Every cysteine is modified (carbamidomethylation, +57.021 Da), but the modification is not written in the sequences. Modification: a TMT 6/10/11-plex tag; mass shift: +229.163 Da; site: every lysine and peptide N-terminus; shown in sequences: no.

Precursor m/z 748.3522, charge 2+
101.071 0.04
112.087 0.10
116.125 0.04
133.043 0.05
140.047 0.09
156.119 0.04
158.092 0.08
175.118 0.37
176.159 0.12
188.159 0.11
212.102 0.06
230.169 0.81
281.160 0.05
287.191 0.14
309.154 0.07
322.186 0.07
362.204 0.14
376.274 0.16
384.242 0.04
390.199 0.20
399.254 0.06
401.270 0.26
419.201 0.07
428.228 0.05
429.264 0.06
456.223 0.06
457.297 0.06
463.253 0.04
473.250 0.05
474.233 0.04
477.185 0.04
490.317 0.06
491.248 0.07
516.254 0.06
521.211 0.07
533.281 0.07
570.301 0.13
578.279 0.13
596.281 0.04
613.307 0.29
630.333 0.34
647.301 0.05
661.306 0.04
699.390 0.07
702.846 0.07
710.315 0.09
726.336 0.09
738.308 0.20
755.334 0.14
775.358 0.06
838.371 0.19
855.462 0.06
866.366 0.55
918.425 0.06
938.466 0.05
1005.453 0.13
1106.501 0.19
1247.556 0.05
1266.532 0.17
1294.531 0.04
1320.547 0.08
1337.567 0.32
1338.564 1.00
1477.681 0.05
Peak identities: 230.17 is tag ion, 866.37 is b5, 175.12 is y1, 630.33 is y5, 613.31 is y5-NH3, 738.31 is b4, 390.20 is b1, 1106.50 is y9, 838.37 is a5, 362.20 is a1, 578.28 is b3, 1005.45 is y8, 112.09 is immonium R-NH3, 710.32 is a4, 158.09 is y1-NH3, 309.15 is internal PPN, 533.28 is y4, 419.20 is y3-NH3, 491.25 is b2, 322.19 is y2, 456.22 is internal PPNF, 516.25 is y4-NH3, 918.43 is y7, 133.04 is immonium C(cam), 463.25 is a2, 101.07 is immonium Q
Proposed peptide: CTSCQPPNFR (almost certain)
PTMs: only the fixed ones | Formula: C59[13C]4H99N18[15N]O19S2 | Calculated monoisotopic mass: 1494.6911 Da | Mass error: -0.8 ppm | Explained intensity: 52% | Cleavages seen: 8 of 9 | Species: Nematostella vectensis | Neutral mass: 1494.690 Da | Stretches of unproven order: P7-N8

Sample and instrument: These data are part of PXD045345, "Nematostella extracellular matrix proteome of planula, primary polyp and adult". The sample analysed here came from Nematostella vectensis. The sample: material: decellularized mesoglea (extracellular matrix). Enzyme: trypsin. Mass spectrometer used: Q Exactive.